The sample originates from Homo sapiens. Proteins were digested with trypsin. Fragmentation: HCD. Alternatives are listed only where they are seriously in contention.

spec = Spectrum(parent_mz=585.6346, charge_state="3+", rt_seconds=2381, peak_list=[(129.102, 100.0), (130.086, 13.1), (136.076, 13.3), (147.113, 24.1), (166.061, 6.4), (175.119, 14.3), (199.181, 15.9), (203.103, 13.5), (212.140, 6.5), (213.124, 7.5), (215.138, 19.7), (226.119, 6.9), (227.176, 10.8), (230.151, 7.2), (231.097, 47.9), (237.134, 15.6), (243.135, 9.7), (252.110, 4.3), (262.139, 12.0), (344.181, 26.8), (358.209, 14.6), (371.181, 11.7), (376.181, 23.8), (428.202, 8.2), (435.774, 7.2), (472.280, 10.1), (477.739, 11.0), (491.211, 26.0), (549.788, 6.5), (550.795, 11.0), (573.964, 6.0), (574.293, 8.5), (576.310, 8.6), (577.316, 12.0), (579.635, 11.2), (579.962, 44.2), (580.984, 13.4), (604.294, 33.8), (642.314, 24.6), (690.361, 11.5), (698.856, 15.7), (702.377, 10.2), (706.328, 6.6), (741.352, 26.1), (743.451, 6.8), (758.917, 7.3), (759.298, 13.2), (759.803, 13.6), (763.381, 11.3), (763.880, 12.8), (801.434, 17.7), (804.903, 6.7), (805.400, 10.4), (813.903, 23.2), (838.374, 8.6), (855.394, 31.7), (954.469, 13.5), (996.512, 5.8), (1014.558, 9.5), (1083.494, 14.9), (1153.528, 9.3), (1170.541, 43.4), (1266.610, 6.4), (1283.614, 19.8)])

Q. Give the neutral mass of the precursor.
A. In daltons, 1753.882, from (m/z − 1.00728) × 3.

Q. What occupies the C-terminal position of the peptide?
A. Lysine (K)

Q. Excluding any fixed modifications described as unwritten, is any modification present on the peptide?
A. No, none.

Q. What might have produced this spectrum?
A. KTEIISEVNHLDNDK, near certain

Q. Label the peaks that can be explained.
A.
y1-H2O	129.102
internal TE	231.097
parent-NH3+++	579.962
y10	1170.541
y5	604.294
y7	855.394
internal TEI	344.181
y6	741.352
y4	491.211
y11++	642.314
y1	147.113
y3	376.181
y14++	813.903
y11	1283.614
internal EI-CO	215.138
b7	801.434
internal II-CO	199.181
y12++	698.856
y9	1083.494
y8	954.469
internal TE-CO	203.103
y1-NH3	130.086
y13++ isotope	763.880
y2	262.139
y6++	371.181
b12++	690.361
y13++	763.381
parent-H2O+++	579.635
y8++	477.739
internal II	227.176
y14-NH3++	805.400
b4	472.280
internal EI	243.135
b9	1014.558
y10-NH3	1153.528
b10++	576.310
y7-NH3	838.374
y7++	428.202
b2-NH3	213.124
b2	230.151
b14++	804.903
b2-H2O	212.140
y11-NH3	1266.610
internal NH	252.110

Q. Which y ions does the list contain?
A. y1, y2, y3, y4, y5, y6, y7, y8, y9, y10, y11, y12, y13 and y14.

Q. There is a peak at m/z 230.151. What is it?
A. m/z 230.151 is labelled b2, which refers to the first 2 residues (KT), charge 1+.

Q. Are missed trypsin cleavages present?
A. 1 left uncut: after K1.